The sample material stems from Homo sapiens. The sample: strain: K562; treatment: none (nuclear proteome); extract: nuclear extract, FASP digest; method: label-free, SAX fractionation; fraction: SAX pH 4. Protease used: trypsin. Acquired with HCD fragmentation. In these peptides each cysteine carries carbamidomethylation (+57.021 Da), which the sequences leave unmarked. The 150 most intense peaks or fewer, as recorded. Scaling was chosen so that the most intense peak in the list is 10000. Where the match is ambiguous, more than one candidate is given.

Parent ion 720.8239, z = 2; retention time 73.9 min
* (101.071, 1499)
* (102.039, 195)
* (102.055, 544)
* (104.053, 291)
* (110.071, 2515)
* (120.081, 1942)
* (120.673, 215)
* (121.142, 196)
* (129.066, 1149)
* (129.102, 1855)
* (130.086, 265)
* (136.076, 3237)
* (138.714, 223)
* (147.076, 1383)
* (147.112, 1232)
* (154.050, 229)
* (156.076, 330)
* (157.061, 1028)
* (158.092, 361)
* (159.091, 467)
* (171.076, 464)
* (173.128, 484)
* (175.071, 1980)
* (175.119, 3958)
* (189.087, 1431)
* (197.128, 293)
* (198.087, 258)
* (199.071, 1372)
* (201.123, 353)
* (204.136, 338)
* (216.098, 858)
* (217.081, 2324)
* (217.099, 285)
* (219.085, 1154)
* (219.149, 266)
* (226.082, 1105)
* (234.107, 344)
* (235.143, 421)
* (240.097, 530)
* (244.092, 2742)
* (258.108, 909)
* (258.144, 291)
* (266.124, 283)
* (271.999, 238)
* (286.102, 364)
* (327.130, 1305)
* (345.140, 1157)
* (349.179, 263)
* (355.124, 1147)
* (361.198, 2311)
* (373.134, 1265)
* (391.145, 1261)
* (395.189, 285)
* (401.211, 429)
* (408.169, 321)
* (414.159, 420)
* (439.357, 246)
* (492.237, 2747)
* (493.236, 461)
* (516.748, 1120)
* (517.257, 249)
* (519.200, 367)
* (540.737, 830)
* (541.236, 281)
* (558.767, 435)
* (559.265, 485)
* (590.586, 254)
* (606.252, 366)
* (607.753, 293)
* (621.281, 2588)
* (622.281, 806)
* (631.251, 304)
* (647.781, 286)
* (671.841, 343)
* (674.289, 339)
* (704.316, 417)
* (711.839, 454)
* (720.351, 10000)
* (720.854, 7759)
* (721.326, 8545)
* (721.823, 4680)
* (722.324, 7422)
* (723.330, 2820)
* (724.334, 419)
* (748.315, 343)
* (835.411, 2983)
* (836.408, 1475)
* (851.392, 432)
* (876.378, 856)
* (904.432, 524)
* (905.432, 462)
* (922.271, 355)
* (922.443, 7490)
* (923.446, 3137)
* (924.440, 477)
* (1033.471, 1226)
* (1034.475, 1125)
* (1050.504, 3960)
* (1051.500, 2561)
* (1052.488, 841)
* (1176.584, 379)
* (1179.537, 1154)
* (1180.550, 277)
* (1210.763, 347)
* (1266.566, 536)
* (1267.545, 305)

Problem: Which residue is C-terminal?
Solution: It is arginine (R).

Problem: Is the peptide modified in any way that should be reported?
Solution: Modifications to report: none.

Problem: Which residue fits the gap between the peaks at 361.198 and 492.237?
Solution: The gap equals 131.039 and corresponds to methionine (M), which has a residue mass of 131.040.

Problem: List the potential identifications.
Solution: SSSEQSLTEMWR
Certainty: almost certain
Competing matches: none in contention

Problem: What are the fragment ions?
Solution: y1 at 175.119, y2 at 361.198, y3 at 492.237, y4 at 621.281, y6 at 835.411, y7 at 922.443, y8 at 1050.504, y9 at 1179.537, y10 at 1266.566, b2 at 175.071, b4 at 391.145, b5 at 519.200, y1-NH3 at 158.092, y5-H2O at 704.316, y7-H2O at 904.432, y8-NH3 at 1033.471, y8-H2O^2 at 516.748, b2-H2O at 157.061, b3-H2O at 244.092, b4-H2O at 373.134, a2 at 147.076, a3 at 234.107, internal SL-CO at 173.128, internal SE-CO at 189.087, internal QS-H2O at 198.087, internal SE-H2O at 199.071, internal SL at 201.123, internal QS at 216.098, internal SE at 217.081, internal EQ-H2O at 240.097, internal EQ at 258.108, internal SEQ-H2O at 327.130, internal SEQ at 345.140, imm Q at 101.071, imm E at 102.055, imm M at 104.053, imm W at 159.091, internal QS M+1 at 217.099, y3 M+1 at 493.236, y4 M+1 at 622.281, y6 M+1 at 836.408, y7-H2O M+1 at 905.432, y7 M+1 at 923.446, y8-NH3 M+1 at 1034.475, y8 M+1 at 1051.500, y9 M+1 at 1180.550

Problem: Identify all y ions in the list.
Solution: y1, y2, y3, y4, y6, y7, y8, y9 and y10.

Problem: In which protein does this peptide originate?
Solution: Probable JmjC domain-containing histone demethylation protein 2C (JMJD1C, Q15652), residues 1266 to 1277.